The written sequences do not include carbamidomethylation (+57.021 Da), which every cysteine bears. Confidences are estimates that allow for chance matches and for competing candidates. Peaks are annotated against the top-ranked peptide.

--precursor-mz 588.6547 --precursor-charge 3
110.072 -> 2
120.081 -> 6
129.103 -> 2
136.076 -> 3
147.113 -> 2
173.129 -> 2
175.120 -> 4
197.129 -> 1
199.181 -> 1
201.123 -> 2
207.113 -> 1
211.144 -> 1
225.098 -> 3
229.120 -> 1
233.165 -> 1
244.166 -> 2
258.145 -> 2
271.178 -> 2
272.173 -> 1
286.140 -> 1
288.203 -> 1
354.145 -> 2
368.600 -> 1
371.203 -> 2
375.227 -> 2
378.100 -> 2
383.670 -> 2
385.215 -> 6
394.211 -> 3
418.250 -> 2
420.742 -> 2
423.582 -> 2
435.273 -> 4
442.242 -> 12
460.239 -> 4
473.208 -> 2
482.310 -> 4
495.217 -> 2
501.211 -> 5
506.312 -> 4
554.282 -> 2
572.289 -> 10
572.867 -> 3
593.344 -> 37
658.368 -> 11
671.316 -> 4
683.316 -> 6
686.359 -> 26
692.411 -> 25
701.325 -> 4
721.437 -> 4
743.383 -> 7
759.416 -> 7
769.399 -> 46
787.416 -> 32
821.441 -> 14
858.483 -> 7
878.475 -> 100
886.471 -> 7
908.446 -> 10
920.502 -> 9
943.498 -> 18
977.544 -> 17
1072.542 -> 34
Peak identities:
y1 +R 175.120
y2 +L 288.203
y3 +F 435.273
y4 +A 506.312
y5 +S 593.344
y6 +V 692.411
y7 +E 821.441
y8 +G 878.475
y9 +V 977.544
b3 +RID 385.215
b4 +G 442.242
b6 +PF 686.359
b7 +T 787.416
b7++ 394.211
b8 +V 886.471
b9 +G 943.498
b10 +E 1072.542
y2-NH3 271.178
y3-NH3 418.250
b7-H2O 769.399
a6 658.368
a7 759.416
a8 858.483
internal TV-CO 173.129
internal TV 201.123
internal ID 229.120
internal TVG 258.145
internal IDG 286.140
Imm-F 120.081
What it could be:
#1 RIDGPFTVGEVSAFLR | 0.99
PTMs: none
Theoretical neutral mass: 1762.9366 Da
Matched intensity: 80%
Neutral mass: 1762.942 Da

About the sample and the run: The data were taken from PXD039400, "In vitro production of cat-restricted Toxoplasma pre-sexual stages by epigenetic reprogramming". The study covers Homo sapiens and Toxoplasma gondii RH. The sample: strain: RH AP2XII-1 mAID / AP2XI-2 mAID; material: infected human foreskin fibroblast cells; genotype: AP2XII-1 and AP2XI-2 conditional double knockdown (auxin-inducible degron); treatment: indole-3-acetic acid (AP2 depletion); time: 48 h; medium: DMEM with 10% fetal bovine serum. Digest: trypsin. Mass spectrometer: Q Exactive HF.